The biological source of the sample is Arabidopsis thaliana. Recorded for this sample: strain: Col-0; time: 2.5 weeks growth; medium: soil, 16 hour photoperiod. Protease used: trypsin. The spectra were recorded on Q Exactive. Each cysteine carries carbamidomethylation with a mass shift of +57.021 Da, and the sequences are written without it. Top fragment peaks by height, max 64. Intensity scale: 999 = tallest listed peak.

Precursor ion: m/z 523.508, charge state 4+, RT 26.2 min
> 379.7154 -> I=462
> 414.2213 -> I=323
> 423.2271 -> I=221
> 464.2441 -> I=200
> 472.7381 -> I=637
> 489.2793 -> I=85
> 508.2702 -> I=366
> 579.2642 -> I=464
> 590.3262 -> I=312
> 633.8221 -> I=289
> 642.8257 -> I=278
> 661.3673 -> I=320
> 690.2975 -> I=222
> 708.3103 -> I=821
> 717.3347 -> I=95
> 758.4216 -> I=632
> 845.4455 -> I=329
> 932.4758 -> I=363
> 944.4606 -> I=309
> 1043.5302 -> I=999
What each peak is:
* 464.2441 = y4
* 472.7381 = b8 2+
* 579.2642 = y5
* 633.8221 = b12-H2O 2+
* 642.8257 = b12 2+
* 690.2975 = y6-H2O
* 708.3103 = y6
* 717.3347 = b6
* 944.4606 = b8
* 1043.5302 = b9
Sequence: LEEAHHLNVPSGVEDSTEK [0.90]
Intensity explained: 56% | Cleavages seen: 7 of 18